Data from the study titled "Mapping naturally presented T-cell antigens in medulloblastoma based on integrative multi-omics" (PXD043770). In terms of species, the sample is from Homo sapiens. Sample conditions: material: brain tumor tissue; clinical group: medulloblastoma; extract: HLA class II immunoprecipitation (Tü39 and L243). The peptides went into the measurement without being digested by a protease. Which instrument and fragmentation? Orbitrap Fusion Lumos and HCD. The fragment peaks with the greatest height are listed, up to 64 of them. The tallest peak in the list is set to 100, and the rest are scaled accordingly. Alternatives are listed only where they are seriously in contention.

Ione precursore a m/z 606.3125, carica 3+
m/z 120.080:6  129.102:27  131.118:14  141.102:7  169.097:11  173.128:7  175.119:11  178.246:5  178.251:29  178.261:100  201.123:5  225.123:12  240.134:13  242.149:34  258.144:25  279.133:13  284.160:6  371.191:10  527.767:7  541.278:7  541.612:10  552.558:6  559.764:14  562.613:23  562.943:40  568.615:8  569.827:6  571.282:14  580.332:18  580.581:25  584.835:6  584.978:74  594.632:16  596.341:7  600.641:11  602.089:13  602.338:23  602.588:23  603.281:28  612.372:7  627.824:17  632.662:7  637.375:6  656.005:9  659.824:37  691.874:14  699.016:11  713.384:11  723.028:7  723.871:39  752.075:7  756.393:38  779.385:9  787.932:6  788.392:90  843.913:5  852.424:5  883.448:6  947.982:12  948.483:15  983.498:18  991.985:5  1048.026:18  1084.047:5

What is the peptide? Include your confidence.
LQEKLSPLGEEM(ox)RDR, 99%

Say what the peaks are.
[(175.119, "y1"), (225.123, "b2-NH3"), (242.149, "b2"), (371.191, "b3"), (527.767, "y9-CH4SO(2+)"), (559.764, "y9(2+)"), (568.615, "y14(3+)"), (571.282, "y10-CH4SO(2+)"), (584.978, "prec-CH4SO(3+)"), (600.641, "prec-NH3(3+)"), (603.281, "y10(2+)"), (612.372, "b5"), (627.824, "y11-CH4SO(2+)"), (659.824, "y11(2+)"), (691.874, "y12-CH4SO(2+)"), (723.871, "y12(2+)"), (756.393, "y13-CH4SO(2+)"), (779.385, "y13-H2O(2+)"), (788.392, "y13(2+)"), (843.913, "y14-NH3(2+)"), (852.424, "y14(2+)")]